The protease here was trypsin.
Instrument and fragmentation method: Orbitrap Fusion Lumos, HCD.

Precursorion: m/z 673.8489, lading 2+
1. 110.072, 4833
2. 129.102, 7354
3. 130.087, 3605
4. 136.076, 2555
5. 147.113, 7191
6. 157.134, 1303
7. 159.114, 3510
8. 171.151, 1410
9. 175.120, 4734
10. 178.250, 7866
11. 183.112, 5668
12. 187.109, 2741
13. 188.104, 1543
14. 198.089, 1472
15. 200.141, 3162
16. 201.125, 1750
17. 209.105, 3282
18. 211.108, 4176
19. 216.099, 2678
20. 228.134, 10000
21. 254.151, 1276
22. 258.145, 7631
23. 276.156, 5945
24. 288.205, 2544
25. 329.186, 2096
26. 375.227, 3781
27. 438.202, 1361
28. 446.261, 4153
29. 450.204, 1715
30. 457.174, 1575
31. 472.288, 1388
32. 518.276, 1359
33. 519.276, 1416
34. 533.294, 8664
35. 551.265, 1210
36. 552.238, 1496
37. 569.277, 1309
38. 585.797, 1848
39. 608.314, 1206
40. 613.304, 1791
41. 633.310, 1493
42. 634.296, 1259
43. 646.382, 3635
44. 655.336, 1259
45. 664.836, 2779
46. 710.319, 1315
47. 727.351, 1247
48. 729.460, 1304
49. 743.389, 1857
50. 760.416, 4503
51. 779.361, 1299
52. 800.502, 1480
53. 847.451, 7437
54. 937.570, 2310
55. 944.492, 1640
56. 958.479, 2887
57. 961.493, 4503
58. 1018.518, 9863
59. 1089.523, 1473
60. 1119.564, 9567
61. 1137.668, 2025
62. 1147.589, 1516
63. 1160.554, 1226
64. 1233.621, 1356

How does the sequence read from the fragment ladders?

The precursor has m/z 673.8489 and charge 2+, which gives a neutral mass of 1345.683 Da.

Reading the y ions from the C-terminus, with water plus a proton (19.018) as the start:
y1 147.113: +128.095 = K
y2 276.156: +129.043 = E
y3 375.227: +99.071 = V
y4 446.261: +71.034 = A
y5 533.294: +87.033 = S
y6 646.382: +113.088 = L/I
y7 760.416: +114.034 = N
y8 847.451: +87.035 = S
y9 961.493: +114.042 = N
y10 1018.518: +57.025 = G
y11 1119.564: +101.046 = T
y12 1233.621: +114.057 = N
From the last y ion up to MH+: 113.07 = L/I

b series, reading in from the N-terminus, initial value a proton (1.007):
b2 228.134: +227.127 = possibly A + R, or L/I + N, or Q + V (order not shown)
b3 329.186: +101.052 = T

Match: LNTGNSNLSAVEK, calculated mass 1345.684 Da. The ladders do not distinguish L from I.

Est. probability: 99%
Fragment ions:
y1-H2O+ 129.102
y1-NH3+ 130.087
y1+ 147.113
internal LS-H2O 183.112
internal NT-CO 188.104
internal NT-H2O 198.089
a2+ 200.141
internal LS 201.125
b2-NH3+ 211.108
internal NT 216.099
b2+ 228.134
y2-H2O+ 258.145
y2+ 276.156
b3+ 329.186
y3+ 375.227
y4+ 446.261
y5+ 533.294
y6+ 646.382
precursor-H2O++ 664.836
y7-NH3+ 743.389
y7+ 760.416
y8+ 847.451
y9+ 961.493
y10+ 1018.518
y11+ 1119.564
y12+ 1233.621